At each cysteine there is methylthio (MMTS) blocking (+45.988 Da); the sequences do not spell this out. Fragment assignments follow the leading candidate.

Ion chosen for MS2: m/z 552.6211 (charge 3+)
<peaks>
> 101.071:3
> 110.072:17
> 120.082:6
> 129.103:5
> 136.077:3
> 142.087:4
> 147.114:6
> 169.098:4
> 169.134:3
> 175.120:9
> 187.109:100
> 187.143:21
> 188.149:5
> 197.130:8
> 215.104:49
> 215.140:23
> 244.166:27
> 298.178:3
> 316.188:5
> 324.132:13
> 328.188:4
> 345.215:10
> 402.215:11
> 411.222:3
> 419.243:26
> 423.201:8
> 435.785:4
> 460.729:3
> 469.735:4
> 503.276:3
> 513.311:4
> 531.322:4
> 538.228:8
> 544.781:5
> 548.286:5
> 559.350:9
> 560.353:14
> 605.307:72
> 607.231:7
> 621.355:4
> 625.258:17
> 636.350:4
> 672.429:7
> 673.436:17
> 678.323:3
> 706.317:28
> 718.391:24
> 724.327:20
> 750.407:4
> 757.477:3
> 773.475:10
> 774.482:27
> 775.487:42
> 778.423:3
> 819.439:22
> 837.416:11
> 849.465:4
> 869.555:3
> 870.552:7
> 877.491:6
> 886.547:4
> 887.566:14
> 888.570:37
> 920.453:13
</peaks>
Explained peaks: y1 at 175.120 | y3 at 419.243 | y4 at 548.286 | y5 at 605.307 | y6 at 718.391 | y7 at 819.439 | b3 at 324.132 | b4 at 423.201 | b5 at 538.228 | b6 at 625.258 | b7 at 724.327 | b8 at 837.416 | b9++ at 469.735 | y3-NH3 at 402.215 | b7-H2O at 706.317 | b9-H2O at 920.453 | b9-H2O++ at 460.729 | immonium H at 110.072 | immonium F at 120.082
What it could be:
1) DAHVDSVLTLGEPFR (90%)
Mods: none; Calculated monoisotopic mass: 1654.8315 Da; Error: +6.0 ppm; Share of listed intensity explained: 37%; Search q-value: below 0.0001; Precursor neutral mass: 1654.841 Da

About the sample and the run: Sample organism: Saccharomyces cerevisiae. Sample details: material: mitochondria; method: Orbitrap Exploris 480, DDA positive mode. Proteolysis: trypsin.